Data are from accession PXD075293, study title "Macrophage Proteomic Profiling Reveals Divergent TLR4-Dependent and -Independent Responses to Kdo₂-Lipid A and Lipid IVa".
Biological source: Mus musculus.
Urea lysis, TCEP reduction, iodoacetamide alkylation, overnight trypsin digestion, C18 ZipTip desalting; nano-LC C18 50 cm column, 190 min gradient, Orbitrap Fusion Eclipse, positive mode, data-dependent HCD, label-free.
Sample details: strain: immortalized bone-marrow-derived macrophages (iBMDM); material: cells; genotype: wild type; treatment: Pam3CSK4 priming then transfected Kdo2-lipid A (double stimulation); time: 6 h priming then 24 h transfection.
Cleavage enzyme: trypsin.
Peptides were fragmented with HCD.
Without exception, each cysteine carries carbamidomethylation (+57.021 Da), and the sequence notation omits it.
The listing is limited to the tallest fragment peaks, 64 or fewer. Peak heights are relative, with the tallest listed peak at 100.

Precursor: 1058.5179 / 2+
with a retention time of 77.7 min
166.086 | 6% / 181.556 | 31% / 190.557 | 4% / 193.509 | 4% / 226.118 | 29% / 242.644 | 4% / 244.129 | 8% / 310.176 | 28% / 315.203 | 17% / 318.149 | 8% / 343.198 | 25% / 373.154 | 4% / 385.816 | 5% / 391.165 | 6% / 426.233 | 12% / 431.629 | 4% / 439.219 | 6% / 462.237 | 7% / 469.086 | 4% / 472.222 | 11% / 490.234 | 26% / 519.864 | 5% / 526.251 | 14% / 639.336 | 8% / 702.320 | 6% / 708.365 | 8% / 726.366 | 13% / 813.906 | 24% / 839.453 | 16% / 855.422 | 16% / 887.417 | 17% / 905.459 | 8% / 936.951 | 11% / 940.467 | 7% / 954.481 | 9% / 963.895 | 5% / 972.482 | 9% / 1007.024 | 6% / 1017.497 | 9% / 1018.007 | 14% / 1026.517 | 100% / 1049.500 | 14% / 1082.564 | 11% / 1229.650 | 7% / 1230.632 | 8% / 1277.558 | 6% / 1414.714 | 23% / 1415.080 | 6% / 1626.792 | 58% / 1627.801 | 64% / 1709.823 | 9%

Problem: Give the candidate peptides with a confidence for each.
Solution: ATAVM[Oxidation]PDGQFKDISLSEYK (99%)

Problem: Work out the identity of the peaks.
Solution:
m/z 1026.517: precursor-CH4SO^2
m/z 1627.801: y14+i
m/z 1626.792: y14
m/z 226.118: b3-H2O
m/z 310.176: y2
m/z 490.234: b5
m/z 343.198: b4
m/z 813.906: y14^2
m/z 1414.714: y12
m/z 887.417: y15^2
m/z 315.203: a4
m/z 855.422: y15-CH4SO^2
m/z 839.453: y7
m/z 526.251: y4
m/z 1049.500: precursor-H2O^2
m/z 726.366: y6
m/z 426.233: b5-CH4SO
m/z 472.222: b5-H2O
m/z 936.951: y16^2
m/z 1082.564: y9
m/z 954.481: y8
m/z 972.482: y17^2
m/z 318.149: AVM[Oxidation] internal
m/z 708.365: y6-H2O
m/z 639.336: y5
m/z 244.129: b3
m/z 1229.650: y10
m/z 462.237: a5
m/z 439.219: y3
m/z 702.320: b7